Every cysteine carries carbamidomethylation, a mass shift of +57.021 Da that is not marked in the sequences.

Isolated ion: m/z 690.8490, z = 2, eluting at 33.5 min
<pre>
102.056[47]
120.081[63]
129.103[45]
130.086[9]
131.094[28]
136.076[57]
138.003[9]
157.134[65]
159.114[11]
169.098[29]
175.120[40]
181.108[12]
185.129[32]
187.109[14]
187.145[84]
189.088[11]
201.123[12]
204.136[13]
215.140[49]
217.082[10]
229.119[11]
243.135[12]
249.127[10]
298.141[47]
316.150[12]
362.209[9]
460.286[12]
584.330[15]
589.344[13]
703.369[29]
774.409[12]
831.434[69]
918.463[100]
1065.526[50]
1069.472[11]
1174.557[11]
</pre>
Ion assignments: y1 +R at 175.120 | y4 +ATL at 460.286 | y6 +NE at 703.369 | y7 +A at 774.409 | y8 +G at 831.434 | y9 +S at 918.463 | y10 +F at 1065.526 | b2 +VS at 187.109 | b3 +E at 316.150 | b2-H2O at 169.098 | b3-H2O at 298.141 | a2 at 159.114 | int TL-CO at 187.145 | int SE-CO at 189.088 | int TL at 215.140 | int SE at 217.082 | imm E at 102.056 | imm F at 120.081
Peptide call: VSEFSGANEATLR [99%]
Modified residues: none; Chemical formula: C58H93N17O22; Precursor mass error: +11.1 ppm; Cleavages seen: 8 of 12; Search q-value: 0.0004; Neutral mass: 1379.683 Da

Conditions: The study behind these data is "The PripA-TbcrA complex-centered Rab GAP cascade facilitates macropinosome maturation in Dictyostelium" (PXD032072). The biological material was derived from Dictyostelium discoideum. Digestion protease: trypsin. MS/MS on Q Exactive, fragmentation by HCD.